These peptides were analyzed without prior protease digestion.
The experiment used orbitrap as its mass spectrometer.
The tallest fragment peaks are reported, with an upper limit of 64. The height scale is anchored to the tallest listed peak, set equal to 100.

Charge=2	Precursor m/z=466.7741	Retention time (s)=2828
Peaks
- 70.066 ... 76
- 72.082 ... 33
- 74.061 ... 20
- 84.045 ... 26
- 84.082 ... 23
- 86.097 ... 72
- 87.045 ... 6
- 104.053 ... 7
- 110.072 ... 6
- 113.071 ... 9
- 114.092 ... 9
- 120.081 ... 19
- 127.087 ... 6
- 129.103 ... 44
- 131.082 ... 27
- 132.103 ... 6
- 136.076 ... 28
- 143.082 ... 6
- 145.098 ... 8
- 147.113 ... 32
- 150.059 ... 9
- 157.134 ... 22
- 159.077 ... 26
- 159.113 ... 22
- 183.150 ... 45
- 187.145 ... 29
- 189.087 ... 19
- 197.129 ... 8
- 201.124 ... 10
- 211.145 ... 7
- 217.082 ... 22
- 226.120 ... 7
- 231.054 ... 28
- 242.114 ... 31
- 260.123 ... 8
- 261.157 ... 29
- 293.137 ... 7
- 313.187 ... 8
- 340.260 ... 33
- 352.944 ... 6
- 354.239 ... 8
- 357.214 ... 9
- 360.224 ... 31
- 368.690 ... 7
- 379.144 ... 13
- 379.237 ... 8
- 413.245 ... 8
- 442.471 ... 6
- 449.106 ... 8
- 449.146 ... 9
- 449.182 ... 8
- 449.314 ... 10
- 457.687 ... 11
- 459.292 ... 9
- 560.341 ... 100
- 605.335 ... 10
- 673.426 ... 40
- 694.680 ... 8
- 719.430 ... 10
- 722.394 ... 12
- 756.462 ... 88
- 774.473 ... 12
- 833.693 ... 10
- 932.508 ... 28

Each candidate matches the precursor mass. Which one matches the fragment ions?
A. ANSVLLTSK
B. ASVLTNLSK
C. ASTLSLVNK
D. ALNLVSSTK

C, i.e. ASTLSLVNK. Matches among the b and y ions: 1 for A, 3 for B, 8 for C and 1 for D.

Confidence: confident
Ion assignments:
147.113 y(1)
261.157 y(2)
360.224 y(3)
560.341 y(5)
673.426 y(6)
774.473 y(7)
159.077 b(2)
260.123 b(3)
129.103 y(1)-H2O
756.462 y(7)-H2O
242.114 b(3)-H2O
131.082 a(2)
189.087 internal ST
201.124 internal LS
72.082 imm(V)
74.061 imm(T)
84.082 imm(K-NH3)
86.097 imm(L/I)